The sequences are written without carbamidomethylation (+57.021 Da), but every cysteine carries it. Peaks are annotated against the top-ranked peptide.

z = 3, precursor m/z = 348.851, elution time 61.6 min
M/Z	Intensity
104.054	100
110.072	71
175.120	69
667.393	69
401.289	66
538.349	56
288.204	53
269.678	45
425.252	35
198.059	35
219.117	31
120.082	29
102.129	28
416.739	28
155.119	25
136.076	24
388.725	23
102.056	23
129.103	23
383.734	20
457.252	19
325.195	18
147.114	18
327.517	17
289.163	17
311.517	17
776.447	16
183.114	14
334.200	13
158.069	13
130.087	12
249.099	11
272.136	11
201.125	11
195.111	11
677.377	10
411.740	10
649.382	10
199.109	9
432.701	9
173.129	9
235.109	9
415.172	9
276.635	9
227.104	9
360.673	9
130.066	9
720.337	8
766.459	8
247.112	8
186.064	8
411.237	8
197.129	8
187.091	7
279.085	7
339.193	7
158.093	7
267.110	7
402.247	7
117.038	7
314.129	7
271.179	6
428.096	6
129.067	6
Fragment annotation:
175.120 y1+
288.204 y2+
401.289 y3+
538.349 y4+
269.678 y4++
667.393 y5+
334.200 y5++
766.459 y6+
383.734 y6++
457.252 y7++
279.085 b2+
158.093 y1-NH3+
271.179 y2-NH3+
649.382 y5-H2O+
325.195 y5-H2O++
425.252 y7-CH4SO++
327.517 precursor-CH4SO+++
219.117 internal M[Oxidation]V-CO
247.112 internal M[Oxidation]V
249.099 internal EH-H2O
267.110 internal EH
102.056 imm E
104.054 imm M
110.072 imm H
Rank 1: MM[Oxidation]VEHLLR
Reliability: more likely than not
Competing matches: M[Oxidation]MVEHLLR [less likely]
The doubt is over which residue is modified.
Precursor neutral mass: 1043.531 Da

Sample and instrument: The sample material stems from Homo sapiens. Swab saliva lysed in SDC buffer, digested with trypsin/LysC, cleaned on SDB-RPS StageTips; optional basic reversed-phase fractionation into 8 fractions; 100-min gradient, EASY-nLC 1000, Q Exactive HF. Conditions of this sample: material: saliva; clinical group: healthy; fraction: 6. The proteins were cleaved with trypsin. Tandem mass spectra were obtained by HCD.